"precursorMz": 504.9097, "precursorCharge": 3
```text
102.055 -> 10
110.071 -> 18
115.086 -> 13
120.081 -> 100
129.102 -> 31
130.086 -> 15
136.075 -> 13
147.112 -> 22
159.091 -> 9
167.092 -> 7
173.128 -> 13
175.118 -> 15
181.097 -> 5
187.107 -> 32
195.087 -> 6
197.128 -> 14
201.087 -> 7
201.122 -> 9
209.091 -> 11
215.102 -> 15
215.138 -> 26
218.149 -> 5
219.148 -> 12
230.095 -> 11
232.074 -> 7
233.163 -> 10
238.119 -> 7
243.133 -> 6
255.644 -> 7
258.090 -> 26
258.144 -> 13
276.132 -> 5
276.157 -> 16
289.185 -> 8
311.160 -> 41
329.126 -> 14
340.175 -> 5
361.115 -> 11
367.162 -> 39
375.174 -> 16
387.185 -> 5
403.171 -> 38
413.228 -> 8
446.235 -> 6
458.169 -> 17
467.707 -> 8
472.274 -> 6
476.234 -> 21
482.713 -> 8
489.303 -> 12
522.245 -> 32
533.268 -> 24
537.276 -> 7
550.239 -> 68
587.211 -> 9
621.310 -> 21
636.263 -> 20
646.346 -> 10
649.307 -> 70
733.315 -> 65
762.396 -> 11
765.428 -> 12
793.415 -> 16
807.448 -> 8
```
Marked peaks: 102.055 [a1] | 110.071 [imm. H] | 120.081 [imm. F] | 129.102 [y1-H2O] | 130.086 [y1-NH3] | 147.112 [y1] | 167.092 [int GH-CO] | 195.087 [int GH] | 201.087 [int AE] | 209.091 [b2-H2O] | 230.095 [int PC(cam)-CO] | 232.074 [int C(cam)A] | 258.090 [int PC(cam)] | 258.144 [y2-H2O] | 276.157 [y2] | 329.126 [int PC(cam)A] | 361.115 [int C(cam)AE] | 367.162 [y6^2+] | 387.185 [y3-H2O] | 403.171 [b4-H2O] | 458.169 [int PC(cam)AE] | 476.234 [y4] | 550.239 [b5-H2O] | 587.211 [int PC(cam)AEE] | 636.263 [y5] | 649.307 [b6-H2O] | 733.315 [y6] | 762.396 [b7-H2O]
Assignment: EPGHFVLPC(cam)AEEK - highly likely, 90%
Modified residues: carbamidomethylation on C9
Calculated monoisotopic mass: 1511.7079 Da
Backbone bonds with an ion: 5 of 12
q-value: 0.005
Residues the ladder does not order: E1-L7, A10-E11

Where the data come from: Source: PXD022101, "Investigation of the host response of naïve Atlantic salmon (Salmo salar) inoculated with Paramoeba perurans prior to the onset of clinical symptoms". The sample is from Salmo salar. Experimental condition: material: blood serum. The peptides come from proteins digested with trypsin. Tandem mass spectra were obtained on Q Exactive by means of HCD fragmentation.